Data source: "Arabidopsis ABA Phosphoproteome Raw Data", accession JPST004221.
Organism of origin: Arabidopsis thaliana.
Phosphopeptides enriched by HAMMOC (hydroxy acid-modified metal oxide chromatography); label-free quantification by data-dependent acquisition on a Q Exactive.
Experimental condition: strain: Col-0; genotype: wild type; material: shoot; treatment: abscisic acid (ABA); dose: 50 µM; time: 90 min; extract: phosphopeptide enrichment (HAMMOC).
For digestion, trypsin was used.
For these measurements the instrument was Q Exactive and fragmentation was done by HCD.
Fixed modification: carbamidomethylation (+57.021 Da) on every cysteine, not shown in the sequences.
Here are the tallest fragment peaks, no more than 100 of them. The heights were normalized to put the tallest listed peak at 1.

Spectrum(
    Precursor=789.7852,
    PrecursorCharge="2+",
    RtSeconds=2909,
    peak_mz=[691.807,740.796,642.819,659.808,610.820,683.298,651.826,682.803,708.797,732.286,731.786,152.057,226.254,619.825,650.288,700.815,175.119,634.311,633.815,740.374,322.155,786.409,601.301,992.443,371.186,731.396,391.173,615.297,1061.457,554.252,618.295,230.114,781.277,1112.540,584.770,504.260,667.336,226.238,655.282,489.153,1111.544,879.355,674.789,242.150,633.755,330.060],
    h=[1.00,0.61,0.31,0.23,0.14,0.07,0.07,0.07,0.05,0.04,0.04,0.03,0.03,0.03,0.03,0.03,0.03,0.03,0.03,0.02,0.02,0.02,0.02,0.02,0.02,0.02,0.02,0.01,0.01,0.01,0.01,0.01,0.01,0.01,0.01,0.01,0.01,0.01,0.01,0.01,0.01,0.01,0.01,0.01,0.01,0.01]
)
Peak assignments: 175.119 -> y1+ +R, 322.155 -> y2+ +M(ox), 489.153 -> y3+ +S(ph), 633.755 -> y9++, 391.173 -> y3-H3PO4+, 504.260 -> y4-H3PO4+, 618.295 -> y5-H3PO4+, 731.396 -> y6-H3PO4+, 584.770 -> y9-H3PO4++, 650.288 -> y10-H3PO4++, 371.186 -> b3-H3PO4+, 879.355 -> b7-H3PO4+, 992.443 -> b8-H3PO4+, 740.796 -> precursor-H3PO4++, 781.277 -> precursor-NH3++
ID: T(ph)MRNS(ph)LNIS(ph)M(ox)R (prob. 0.99)
Elemental formula: C52H98N19O27P3S2 | Calculated monoisotopic mass: 1577.5534 Da | Intensity explained: 26% | Order not fixed by the main ion series: T1-M2, R3-I8